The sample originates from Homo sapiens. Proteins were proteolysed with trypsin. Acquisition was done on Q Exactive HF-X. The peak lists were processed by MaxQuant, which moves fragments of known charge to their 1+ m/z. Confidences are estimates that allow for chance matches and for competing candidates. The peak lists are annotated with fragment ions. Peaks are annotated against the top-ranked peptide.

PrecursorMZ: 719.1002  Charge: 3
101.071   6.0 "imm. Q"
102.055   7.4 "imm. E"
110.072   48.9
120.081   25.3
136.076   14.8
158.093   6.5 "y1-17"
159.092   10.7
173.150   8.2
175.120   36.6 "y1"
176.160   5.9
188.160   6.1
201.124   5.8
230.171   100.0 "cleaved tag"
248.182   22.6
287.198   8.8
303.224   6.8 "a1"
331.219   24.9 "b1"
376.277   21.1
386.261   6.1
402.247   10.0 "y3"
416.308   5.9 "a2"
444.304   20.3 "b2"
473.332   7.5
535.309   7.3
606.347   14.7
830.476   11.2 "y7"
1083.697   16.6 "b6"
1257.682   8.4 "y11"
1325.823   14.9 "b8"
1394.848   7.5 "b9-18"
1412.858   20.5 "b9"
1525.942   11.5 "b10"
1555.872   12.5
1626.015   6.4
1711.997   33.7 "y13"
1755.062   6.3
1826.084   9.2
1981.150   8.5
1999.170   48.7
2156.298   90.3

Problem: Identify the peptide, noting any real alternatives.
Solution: [TMT6plex]-TLPK[TMT6plex]GQLESIVENIR (secure)

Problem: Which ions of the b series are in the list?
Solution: b1, b2, b6, b8, b9 and b10.

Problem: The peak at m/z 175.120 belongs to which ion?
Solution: m/z 175.120 is due to y1, that is, the last residue (R), charge 1+.